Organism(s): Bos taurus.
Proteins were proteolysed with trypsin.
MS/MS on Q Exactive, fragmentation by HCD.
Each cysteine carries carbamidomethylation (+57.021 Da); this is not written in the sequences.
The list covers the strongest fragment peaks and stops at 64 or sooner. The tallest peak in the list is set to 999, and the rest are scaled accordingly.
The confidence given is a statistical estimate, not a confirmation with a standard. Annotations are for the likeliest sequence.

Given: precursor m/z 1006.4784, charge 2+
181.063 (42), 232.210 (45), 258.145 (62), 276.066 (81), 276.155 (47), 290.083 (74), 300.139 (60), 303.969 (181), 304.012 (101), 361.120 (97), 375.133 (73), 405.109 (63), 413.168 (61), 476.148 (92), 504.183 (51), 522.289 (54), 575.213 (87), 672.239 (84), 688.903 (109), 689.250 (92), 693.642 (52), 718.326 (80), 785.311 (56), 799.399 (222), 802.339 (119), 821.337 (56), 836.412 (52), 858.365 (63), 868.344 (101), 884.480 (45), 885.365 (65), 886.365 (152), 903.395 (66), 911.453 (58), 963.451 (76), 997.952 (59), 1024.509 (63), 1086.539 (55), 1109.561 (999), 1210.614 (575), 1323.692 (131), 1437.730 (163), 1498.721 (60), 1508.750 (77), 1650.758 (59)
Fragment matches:
1109.561: y10
1210.614: y11
799.399: y7
1437.730: y13
886.365: b8-17
1323.692: y12
802.339: b7
361.120: internal CEA
689.250: b6
476.148: internal DCEA
575.213: b5
672.239: b6-17
276.066: internal DC
1508.750: y14
290.083: internal CE
375.133: b3
903.395: b8
885.365: b8-18
405.109: internal DCE
258.145: y2-18
997.952: parent-17(2+)
785.311: b7-17
522.289: y4
504.183: b4
276.155: y2
Assignment: VDCEANLTPNVGGYFVEK - almost certain, 99%
Molecular formula: C88H134N22O30S | Monoisotopic mass: 2010.9357 Da | Cleavages seen: 9 of 17 | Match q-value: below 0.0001 | Protein match: Endoplasmic reticulum protein SC65 (P3H4, F1MC10) | Location: 278-295 | Species: Bos taurus | Order not shown by the fragments: V1-C3, P9-V11, G12-Y14, F15-V16, E17-K18